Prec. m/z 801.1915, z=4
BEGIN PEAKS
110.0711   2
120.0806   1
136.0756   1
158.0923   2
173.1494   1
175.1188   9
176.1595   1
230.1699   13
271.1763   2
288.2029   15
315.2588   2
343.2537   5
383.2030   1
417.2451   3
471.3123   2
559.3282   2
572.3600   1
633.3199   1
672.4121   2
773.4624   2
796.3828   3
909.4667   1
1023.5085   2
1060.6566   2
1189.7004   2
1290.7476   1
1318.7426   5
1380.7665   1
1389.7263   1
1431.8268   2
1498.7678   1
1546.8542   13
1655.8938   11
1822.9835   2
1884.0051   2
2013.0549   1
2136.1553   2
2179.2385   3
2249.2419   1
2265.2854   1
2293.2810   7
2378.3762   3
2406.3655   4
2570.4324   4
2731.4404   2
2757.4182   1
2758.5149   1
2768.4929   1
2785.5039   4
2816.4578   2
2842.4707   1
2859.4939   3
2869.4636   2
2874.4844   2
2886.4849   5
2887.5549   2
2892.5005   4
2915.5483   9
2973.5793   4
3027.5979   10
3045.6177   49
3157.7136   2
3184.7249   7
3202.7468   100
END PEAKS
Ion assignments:
| m/z | ion |
|---|---|
| 175.1188 | y1 |
| 288.2029 | y2 |
| 417.2451 | y3 |
| 633.3199 | y5 |
| 796.3828 | y6 |
| 909.4667 | y7 |
| 1023.5085 | y8 |
| 1380.7665 | y9 |
| 1655.8938 | y11 |
| 1884.0051 | y13 |
| 2013.0549 | y14 |
| 2731.4404 | y18 |
| 2859.4939 | y19 |
| 343.2537 | b1 |
| 471.3123 | b2 |
| 572.3600 | b3 |
| 1060.6566 | b5 |
| 1189.7004 | b6 |
| 1318.7426 | b7 |
| 1431.8268 | b8 |
| 1546.8542 | b9 |
| 2179.2385 | b12 |
| 2293.2810 | b13 |
| 2406.3655 | b14 |
| 2785.5039 | b17 |
| 158.0923 | y1-NH3 |
| 271.1763 | y2-NH3 |
| 2842.4707 | y19-NH3 |
| 2768.4929 | b17-NH3 |
| 315.2588 | a1 |
| 1290.7476 | a7 |
| 2265.2854 | a13 |
| 2378.3762 | a14 |
| 120.0806 | F immonium |
| 136.0756 | Y immonium |
| 230.1699 | tag ion |
Putative peptide: (tmt)-LQTMK(tmt)EELDFQK(tmt)NIYSEELR, confident, 99%
Modifications: a TMT 6/10/11-plex tag on the N-terminus, a TMT 6/10/11-plex tag on K5 and a TMT 6/10/11-plex tag on K12; Theoretical neutral mass: 3200.7360 Da; Intensity explained: 38%; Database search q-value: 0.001; Organism: Homo sapiens

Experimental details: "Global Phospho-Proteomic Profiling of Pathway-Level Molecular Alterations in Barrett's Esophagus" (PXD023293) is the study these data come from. Taxon: Homo sapiens. Recorded for this sample: material: esophageal biopsy; multiplexed: Barrett's esophagus, paired adjacent normal and non-Barrett's control biopsies. The protease here was trypsin. Mass spectrometer used: Q Exactive HF-X. Charge deconvolution was applied to those fragments whose charge was readable.